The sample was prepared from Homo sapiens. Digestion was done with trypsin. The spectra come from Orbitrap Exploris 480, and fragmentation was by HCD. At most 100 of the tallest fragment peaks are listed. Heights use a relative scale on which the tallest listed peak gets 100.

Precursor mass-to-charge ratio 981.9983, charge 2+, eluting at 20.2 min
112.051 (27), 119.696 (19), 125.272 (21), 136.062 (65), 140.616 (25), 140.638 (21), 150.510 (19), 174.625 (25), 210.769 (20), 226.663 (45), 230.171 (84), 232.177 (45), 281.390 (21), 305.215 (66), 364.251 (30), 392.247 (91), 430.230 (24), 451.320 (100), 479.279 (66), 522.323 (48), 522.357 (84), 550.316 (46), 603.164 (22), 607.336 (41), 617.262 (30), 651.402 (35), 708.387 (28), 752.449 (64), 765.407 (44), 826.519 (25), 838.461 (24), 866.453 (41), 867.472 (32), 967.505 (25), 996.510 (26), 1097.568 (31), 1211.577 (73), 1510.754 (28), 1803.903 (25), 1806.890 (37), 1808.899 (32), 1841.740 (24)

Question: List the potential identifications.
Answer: [TMTpro]-SSAGTGTTEDTEAK[TMTpro], near certain

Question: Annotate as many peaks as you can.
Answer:
ion	m/z
tag ion	305.22
a1+	364.25
b1+	392.25
y1+	451.32
b2+	479.28
a3+	522.32
y2+	522.36
b3+	550.32
b4+	607.34
y3+	651.40
b5+	708.39
y4+	752.45
b6+	765.41
a7+	838.46
b7+	866.45
y5+	867.47
b8+	967.51
y6+	996.51
y7+	1097.57
b10+	1211.58